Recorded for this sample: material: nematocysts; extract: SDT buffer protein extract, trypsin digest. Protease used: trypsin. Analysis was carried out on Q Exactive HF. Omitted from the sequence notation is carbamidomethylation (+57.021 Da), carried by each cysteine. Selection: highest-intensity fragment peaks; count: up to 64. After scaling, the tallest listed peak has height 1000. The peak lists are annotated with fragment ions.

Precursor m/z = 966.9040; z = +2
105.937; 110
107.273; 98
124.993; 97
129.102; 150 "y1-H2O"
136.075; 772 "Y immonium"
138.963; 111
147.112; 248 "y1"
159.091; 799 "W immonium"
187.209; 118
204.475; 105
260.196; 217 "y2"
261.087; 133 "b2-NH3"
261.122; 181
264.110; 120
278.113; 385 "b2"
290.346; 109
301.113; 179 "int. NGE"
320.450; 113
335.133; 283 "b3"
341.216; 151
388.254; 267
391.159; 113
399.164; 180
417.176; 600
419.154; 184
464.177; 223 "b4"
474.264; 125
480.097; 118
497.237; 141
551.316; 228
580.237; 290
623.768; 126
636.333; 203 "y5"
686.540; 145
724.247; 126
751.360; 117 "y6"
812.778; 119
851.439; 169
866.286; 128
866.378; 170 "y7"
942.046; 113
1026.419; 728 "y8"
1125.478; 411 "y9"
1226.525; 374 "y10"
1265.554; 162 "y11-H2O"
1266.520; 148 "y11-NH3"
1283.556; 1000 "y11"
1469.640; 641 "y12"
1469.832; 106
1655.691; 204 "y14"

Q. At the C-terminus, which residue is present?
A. K (lysine).

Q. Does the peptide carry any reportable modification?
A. Modifications to report: none.

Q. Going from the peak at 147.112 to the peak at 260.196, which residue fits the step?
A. The step is 113.084; leucine or isoleucine (L/I) has residue mass 113.084 and matches it.

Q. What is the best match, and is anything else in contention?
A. YNGEWGTVCDDNFDIK, probability 99%

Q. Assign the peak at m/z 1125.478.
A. It is y9 at m/z 1125.478: the last 9 residues (VCDDNFDIK), charge 1+.

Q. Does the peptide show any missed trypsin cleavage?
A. No site was missed.

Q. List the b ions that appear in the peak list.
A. b2, b3 and b4.

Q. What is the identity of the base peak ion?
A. The peak at m/z 1283.556 comes from y11, that is, the last 11 residues (GTVCDDNFDIK), charge 1+.